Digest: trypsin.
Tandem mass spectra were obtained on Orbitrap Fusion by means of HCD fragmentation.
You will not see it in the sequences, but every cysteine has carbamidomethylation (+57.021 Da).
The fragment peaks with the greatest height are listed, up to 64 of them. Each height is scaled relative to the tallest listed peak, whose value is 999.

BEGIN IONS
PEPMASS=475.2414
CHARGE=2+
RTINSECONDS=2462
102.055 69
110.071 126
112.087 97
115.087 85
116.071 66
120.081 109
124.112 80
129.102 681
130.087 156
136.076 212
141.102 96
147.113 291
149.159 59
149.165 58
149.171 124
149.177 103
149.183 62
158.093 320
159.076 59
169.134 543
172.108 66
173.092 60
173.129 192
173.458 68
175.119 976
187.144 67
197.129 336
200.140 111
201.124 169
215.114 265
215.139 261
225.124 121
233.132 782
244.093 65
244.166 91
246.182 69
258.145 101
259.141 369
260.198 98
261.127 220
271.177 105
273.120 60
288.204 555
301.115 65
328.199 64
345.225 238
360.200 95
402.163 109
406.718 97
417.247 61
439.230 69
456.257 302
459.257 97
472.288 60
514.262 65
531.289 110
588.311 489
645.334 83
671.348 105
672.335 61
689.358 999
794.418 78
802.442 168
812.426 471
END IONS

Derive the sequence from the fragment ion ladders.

The precursor appears at m/z 475.2414 with charge 2+; its neutral mass is 948.468 Da.

y ions: C-terminus first, starting mass water plus a proton (19.018):
y1 175.119: +156.101 = R
y2 288.204: +113.085 = L/I
y3 417.247: +129.043 = E
y4 531.289: +114.042 = N
y5 588.311: +57.022 = G
y6 689.358: +101.047 = T
y7 802.442: +113.084 = L/I
Gap between the last y ion and the whole peptide (MH+): 147.03 = M(+15.99)

It matches M[Oxidation]LTGNEIR, which is 948.470 Da by calculation. The steps do not tell L from I, so the letters chosen there are not shown by the ladders.

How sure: firm
Fragment annotation: imm(E) (102.055); imm(R-NH3) (112.087); y1-NH3 (158.093); int TG (159.076); y1 (175.119); int LT-CO (187.144); b2-CH4SO (197.129); int LT (215.139); a2 (233.132); int NE (244.093); b2 (261.127); y2-NH3 (271.177); int TGN (273.120); y2 (288.204); int GNE (301.115); int TGNE (402.163); y3 (417.247); y4-NH3 (514.262); y4 (531.289); y5 (588.311); y6-H2O (671.348); y6-NH3 (672.335); y6 (689.358); y7 (802.442)